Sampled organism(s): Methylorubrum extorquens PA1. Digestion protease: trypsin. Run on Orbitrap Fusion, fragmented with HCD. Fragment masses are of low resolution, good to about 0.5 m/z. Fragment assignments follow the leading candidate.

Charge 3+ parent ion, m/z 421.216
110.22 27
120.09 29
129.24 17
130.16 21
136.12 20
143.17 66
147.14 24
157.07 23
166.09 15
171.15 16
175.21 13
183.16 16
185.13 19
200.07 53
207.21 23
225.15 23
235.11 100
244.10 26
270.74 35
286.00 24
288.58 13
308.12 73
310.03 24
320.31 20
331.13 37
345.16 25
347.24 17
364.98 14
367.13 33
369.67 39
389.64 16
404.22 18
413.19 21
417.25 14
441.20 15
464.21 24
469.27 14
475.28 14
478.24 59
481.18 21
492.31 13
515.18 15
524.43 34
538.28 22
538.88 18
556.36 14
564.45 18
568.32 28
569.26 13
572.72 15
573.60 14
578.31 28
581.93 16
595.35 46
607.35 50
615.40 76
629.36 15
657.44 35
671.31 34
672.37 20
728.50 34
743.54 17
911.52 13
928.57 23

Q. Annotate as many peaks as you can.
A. 147.14 -> y1 +K, 310.03 -> y2 +Y, 367.13 -> y3 +G, 481.18 -> y4 +N, 595.35 -> y5 +N, 928.57 -> y8 +SFV, 581.93 -> y10^2+ +PH, 568.32 -> b5, 110.22 -> imm(H), 120.09 -> imm(F), 136.12 -> imm(Y), 569.26 -> b5 iso1

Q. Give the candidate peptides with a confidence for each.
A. VPHSFVNNGYK
Reliability: secure

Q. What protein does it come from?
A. Glutamine synthetase (BK022_12005, A0A1S1P797), residues 298 to 308; it is shared, with other genes numbering 2.

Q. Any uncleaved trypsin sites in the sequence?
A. Missed cleavages: none.

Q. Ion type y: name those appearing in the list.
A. y1, y2, y3, y4, y5, y8 and y10.

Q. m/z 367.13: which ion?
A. m/z 367.13 is due to y3, that is, the last 3 residues (GYK), charge 1+.